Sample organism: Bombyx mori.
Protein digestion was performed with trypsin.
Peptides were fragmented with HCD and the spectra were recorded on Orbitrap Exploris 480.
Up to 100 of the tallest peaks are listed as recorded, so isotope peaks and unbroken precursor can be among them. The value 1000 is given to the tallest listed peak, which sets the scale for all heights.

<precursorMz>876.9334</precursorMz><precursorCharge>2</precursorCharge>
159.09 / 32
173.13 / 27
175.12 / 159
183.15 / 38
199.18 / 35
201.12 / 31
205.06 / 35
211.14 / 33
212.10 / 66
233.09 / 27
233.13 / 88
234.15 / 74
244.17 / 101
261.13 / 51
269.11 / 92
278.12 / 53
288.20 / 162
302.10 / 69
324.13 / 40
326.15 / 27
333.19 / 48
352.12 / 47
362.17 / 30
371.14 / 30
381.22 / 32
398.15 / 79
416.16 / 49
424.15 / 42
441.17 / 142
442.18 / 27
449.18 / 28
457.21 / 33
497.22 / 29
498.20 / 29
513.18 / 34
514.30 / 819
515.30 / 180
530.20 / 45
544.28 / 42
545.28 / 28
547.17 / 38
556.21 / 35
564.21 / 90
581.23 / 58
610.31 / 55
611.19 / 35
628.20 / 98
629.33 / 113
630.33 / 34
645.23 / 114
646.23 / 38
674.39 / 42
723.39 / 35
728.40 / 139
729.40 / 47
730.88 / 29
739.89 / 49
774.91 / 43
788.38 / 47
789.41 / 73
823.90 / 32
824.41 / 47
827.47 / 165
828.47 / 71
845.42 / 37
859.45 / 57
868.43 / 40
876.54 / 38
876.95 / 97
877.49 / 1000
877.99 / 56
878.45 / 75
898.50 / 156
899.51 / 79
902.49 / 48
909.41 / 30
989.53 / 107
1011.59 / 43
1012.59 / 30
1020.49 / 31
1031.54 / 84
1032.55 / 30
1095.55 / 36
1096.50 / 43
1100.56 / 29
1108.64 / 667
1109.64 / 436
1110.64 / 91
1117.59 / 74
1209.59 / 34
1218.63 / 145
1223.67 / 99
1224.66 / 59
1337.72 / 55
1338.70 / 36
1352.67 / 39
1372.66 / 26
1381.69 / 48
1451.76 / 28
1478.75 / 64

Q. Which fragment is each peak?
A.
- y(1) +R, 175.12
- y(2) +L, 288.20
- y(4) +PE, 514.30
- y(5) +D, 629.33
- y(6) +V, 728.40
- y(7) +V, 827.47
- y(8) +A, 898.50
- y(9) +L, 1011.59
- y(10) +P, 1108.64
- y(11) +D, 1223.67
- y(12) +N, 1337.72
- y(13) +N, 1451.76
- y(14) 2+ +P, 774.91
- b(2) +M[Oxidation]G, 205.06
- b(4) +PN, 416.16
- b(5) +N, 530.20
- b(6) +D, 645.23
- b(4)-H2O, 398.15
- b(5)-NH3, 513.18
- b(6)-CH4SO, 581.23
- b(6)-NH3, 628.20
- parent-NH3 2+, 868.43
- internal PL-CO, 183.15
- internal PL, 211.14
- internal PN, 212.10
- internal PNN, 326.15
- internal PNND, 441.17
- internal PNND isotope, 442.18
- y(4) isotope, 515.30
- y(5) isotope, 630.33
- y(6) isotope, 729.40
- y(7) isotope, 828.47
- y(8) isotope, 899.51
- y(9) isotope, 1012.59
- y(10) isotope, 1109.64
- y(10) 2nd isotope, 1110.64
- y(11) isotope, 1224.66

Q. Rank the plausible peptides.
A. M[Oxidation]GPNNDPLAVVDPELR
How sure: very high

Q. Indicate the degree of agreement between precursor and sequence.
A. By calculation the m/z is 876.9329, which means an error of +0.6 ppm.

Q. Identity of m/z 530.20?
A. It is b(5) at m/z 530.20: the first 5 residues (MGPNN), charge 1+.

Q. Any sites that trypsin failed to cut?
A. Count: 0.